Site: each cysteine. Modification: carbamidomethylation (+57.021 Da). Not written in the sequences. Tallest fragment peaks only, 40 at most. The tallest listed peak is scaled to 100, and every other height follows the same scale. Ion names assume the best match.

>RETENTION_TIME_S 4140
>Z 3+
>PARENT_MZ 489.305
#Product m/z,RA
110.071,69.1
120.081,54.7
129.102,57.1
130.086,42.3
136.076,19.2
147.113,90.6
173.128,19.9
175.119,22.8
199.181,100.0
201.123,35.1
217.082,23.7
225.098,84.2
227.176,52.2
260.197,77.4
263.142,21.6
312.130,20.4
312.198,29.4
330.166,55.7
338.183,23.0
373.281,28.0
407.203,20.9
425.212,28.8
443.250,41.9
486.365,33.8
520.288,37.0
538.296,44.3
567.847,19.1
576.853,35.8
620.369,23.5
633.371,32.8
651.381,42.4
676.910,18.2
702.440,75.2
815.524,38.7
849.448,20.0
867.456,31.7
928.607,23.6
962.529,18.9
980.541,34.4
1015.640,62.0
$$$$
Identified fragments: {"y1+ +K": 147.113, "y2+ +I": 260.197, "y3+ +I": 373.281, "y4+ +L": 486.365, "y6+ +SE": 702.440, "y7+ +L": 815.524, "y8+ +L": 928.607, "y9+ +S": 1015.640, "y10++ +H": 576.853, "y11++ +S": 620.369, "y12++ +L": 676.910, "b2+ +IL": 227.176, "b5+ +SHS": 538.296, "b6+ +L": 651.381, "b9+ +LSE": 980.541, "y1-H2O+": 129.102, "y1-NH3+": 130.086, "y10-H2O++": 567.847, "b5-H2O+": 520.288, "b6-H2O+": 633.371, "b9-H2O+": 962.529, "a2+": 199.181, "int. LS-CO": 173.128, "int. LS": 201.123, "int. SE": 217.082, "int. SH": 225.098, "int. SHS": 312.130, "int. LSE": 330.166, "int. LSH": 338.183, "int. LSHS": 425.212, "int. LLSE": 443.250, "Imm-H": 110.071}
Interpretation: ILSHSLLSELIIK (confident, 99%)
Modified residues: none | Molecular formula: C68H120N16O19 | Backbone bonds with an ion: 11 of 12 | Source protein: Putative beta-lysine N-acetyltransferase (ablB, A0A857DGP5) | Protein positions: 31-43 | Species: Dehalobacter restrictus | Precursor neutral mass: 1464.893 Da | Order taken from the database: S8-E9

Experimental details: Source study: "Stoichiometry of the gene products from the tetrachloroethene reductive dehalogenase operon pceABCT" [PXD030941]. Source species: Dehalobacter restrictus. Proteolytic enzyme: trypsin. Acquisition: HCD on Orbitrap Exploris 480.